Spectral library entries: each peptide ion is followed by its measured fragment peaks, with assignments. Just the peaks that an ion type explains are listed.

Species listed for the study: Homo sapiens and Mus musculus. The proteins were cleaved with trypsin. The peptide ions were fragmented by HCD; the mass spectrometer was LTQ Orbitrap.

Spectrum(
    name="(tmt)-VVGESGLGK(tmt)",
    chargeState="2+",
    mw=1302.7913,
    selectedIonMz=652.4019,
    peaks=[
    (187.071, 1, "internal GE"),
    (230.170, 100, "cleaved tag"),
    (301.244, 37, "a1"),
    (329.239, 51, "b1"),
    (376.276, 17, "y1"),
    (400.313, 5, "a2"),
    (428.308, 20, "b2"),
    (433.298, 25, "y2"),
    (485.329, 9, "b3"),
    (546.382, 8, "y3"),
    (586.376, 9, "y4-NH3"),
    (603.403, 14, "y4"),
    (614.371, 18, "b4"),
    (643.397, 4, "precursor-H2O²⁺"),
    (672.424, 2, "y5-H2O"),
    (673.408, 3, "y5-NH3"),
    (690.435, 24, "y5"),
    (701.404, 9, "b5"),
    (740.415, 2, "b6-H2O"),
    (758.425, 15, "b6"),
    (801.467, 2, "y6-H2O"),
    (819.477, 5, "y6"),
    (843.514, 7, "a7"),
    (858.488, 2, "y7-H2O"),
    (871.509, 10, "b7"),
    (876.499, 31, "y7"),
    (928.530, 6, "b8"),
    (957.556, 3, "y8-H2O"),
    (975.567, 36, "y8")
]
)
ID confidence: near certain, 99%

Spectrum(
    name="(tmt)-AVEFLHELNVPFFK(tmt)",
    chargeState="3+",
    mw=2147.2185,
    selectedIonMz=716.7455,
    peaks=[
    (110.071, 62, "imm(H)"),
    (120.080, 6, "imm(F)"),
    (197.127, 2, "internal VP"),
    (215.139, 3, "internal EL-CO"),
    (217.133, 9, "internal PF-CO"),
    (225.123, 3, "internal EL-H2O"),
    (228.134, 2, "internal LN"),
    (230.169, 25, "cleaved tag"),
    (239.113, 3, "internal HE-CO"),
    (243.133, 2, "internal EL"),
    (245.128, 5, "internal PF"),
    (249.097, 3, "internal HE-H2O"),
    (267.108, 9, "internal HE"),
    (273.212, 3, "a1"),
    (301.206, 7, "b1"),
    (362.182, 3, "internal LHE-H2O"),
    (376.275, 25, "y1"),
    (380.192, 3, "internal LHE"),
    (400.275, 7, "b2"),
    (463.767, 38, "b6²⁺"),
    (494.234, 4, "internal HELN"),
    (501.324, 4, "a3"),
    (523.344, 27, "y2"),
    (528.289, 47, "b7²⁺"),
    (529.318, 33, "b3"),
    (584.831, 11, "b8²⁺"),
    (641.852, 8, "b9²⁺"),
    (642.353, 8, "b9²⁺ iso1"),
    (648.391, 8, "a4"),
    (670.411, 17, "y3"),
    (676.385, 66, "b4"),
    (761.474, 12, "a5"),
    (767.464, 79, "y4"),
    (789.469, 100, "b5"),
    (866.535, 3, "y5"),
    (898.535, 2, "a6"),
    (926.528, 6, "b6"),
    (980.574, 3, "y6"),
    (1055.569, 4, "b7"),
    (1093.661, 2, "y7"),
    (1282.701, 2, "b9")
]
)
ID confidence: near certain, 99%

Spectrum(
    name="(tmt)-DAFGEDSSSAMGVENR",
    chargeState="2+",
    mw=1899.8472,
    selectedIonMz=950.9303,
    peaks=[
    (112.087, 6, "imm(R-NH3)"),
    (120.081, 6, "imm(F)"),
    (158.092, 16, "y1-NH3"),
    (175.119, 43, "y1"),
    (187.071, 10, "internal GE"),
    (189.069, 6, "internal MG"),
    (226.082, 8, "internal EN-H2O"),
    (230.170, 43, "cleaved tag"),
    (244.092, 6, "internal EN"),
    (260.106, 5, "internal AMG"),
    (272.135, 31, "y2-NH3"),
    (288.137, 5, "internal MGV"),
    (289.161, 55, "y2"),
    (302.098, 9, "internal GED"),
    (334.139, 5, "internal FGE"),
    (345.197, 100, "b1"),
    (388.239, 39, "a2"),
    (401.178, 6, "y3-NH3"),
    (416.234, 47, "b2"),
    (418.204, 7, "y3"),
    (449.166, 6, "internal FGED"),
    (535.307, 20, "a3"),
    (563.302, 34, "b3"),
    (574.293, 13, "y5"),
    (620.323, 26, "b4"),
    (705.333, 8, "y6"),
    (721.370, 12, "a5"),
    (749.365, 22, "b5"),
    (776.370, 11, "y7"),
    (846.381, 6, "b6-H2O"),
    (863.401, 9, "y8"),
    (864.392, 62, "b6"),
    (933.412, 7, "b7-H2O"),
    (1019.454, 9, "y10-H2O"),
    (1020.444, 13, "b8-H2O"),
    (1037.465, 66, "y10"),
    (1097.493, 7, "a9"),
    (1107.476, 15, "b9-H2O"),
    (1125.487, 17, "b9"),
    (1152.493, 11, "y11"),
    (1168.529, 9, "a10"),
    (1178.514, 10, "b10-H2O"),
    (1196.522, 15, "b10"),
    (1338.554, 16, "y13"),
    (1384.584, 10, "b12"),
    (1485.624, 12, "y14"),
    (1556.659, 27, "y15")
]
)
ID confidence: near certain, 99%

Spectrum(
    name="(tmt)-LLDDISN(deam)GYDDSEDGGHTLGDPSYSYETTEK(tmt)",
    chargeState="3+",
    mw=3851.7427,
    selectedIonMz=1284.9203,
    peaks=[
    (110.071, 48, "imm(H)"),
    (136.075, 13, "imm(Y)"),
    (167.092, 7, "internal GH-CO"),
    (195.087, 6, "internal GH"),
    (230.170, 100, "cleaved tag"),
    (239.113, 7, "internal HT"),
    (245.076, 4, "internal ED"),
    (252.109, 6, "internal GGH"),
    (315.259, 20, "a1"),
    (343.254, 32, "b1"),
    (353.156, 4, "internal GGHT"),
    (376.275, 42, "y1"),
    (456.337, 14, "b2"),
    (505.317, 15, "y2"),
    (571.364, 37, "b3"),
    (606.364, 15, "y3"),
    (686.390, 77, "b4"),
    (707.411, 23, "y4"),
    (799.473, 15, "b5"),
    (836.452, 12, "y5"),
    (886.504, 7, "b6"),
    (983.518, 4, "b7-H2O"),
    (999.516, 10, "y6"),
    (1001.531, 33, "b7"),
    (1058.553, 9, "b8"),
    (1086.547, 12, "y7"),
    (1336.639, 11, "b10"),
    (1415.678, 5, "y10-H2O"),
    (1433.691, 23, "y10"),
    (1434.693, 28, "y10 iso1"),
    (1451.667, 7, "b11")
]
)
ID confidence: near certain, 99%